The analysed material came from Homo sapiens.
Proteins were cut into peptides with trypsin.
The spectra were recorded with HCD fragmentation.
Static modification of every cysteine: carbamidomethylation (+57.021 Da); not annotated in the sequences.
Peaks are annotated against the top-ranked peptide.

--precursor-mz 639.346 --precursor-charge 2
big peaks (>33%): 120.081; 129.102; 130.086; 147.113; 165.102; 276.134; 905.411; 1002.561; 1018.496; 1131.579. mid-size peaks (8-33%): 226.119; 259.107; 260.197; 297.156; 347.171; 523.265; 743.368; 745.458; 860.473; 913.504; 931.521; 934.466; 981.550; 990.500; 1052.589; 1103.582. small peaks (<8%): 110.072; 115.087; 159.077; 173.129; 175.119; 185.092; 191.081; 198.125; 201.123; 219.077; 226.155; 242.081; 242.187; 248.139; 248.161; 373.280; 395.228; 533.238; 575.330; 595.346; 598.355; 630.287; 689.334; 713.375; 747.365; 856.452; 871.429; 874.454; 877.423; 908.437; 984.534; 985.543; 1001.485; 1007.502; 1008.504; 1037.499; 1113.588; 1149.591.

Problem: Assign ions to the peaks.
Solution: 120.08 (F immonium), 129.10 (y1-H2O+), 130.09 (y1-NH3+), 147.11 (y1+), 242.19 (y2-H2O+), 248.14 (a2+), 259.11 (b2-NH3+), 260.20 (y2+), 276.13 (b2+), 347.17 (b3+), 373.28 (y3+), 533.24 (b5+), 689.33 (b6+), 745.46 (y6+), 905.41 (b8+), 913.50 (y8-H2O+), 931.52 (y8+), 990.50 (a9+), 1002.56 (y9+), 1018.50 (b9+), 1103.58 (a10+), 1131.58 (b10+)

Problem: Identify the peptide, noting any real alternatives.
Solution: FQAADRSELIK (prob. 99%)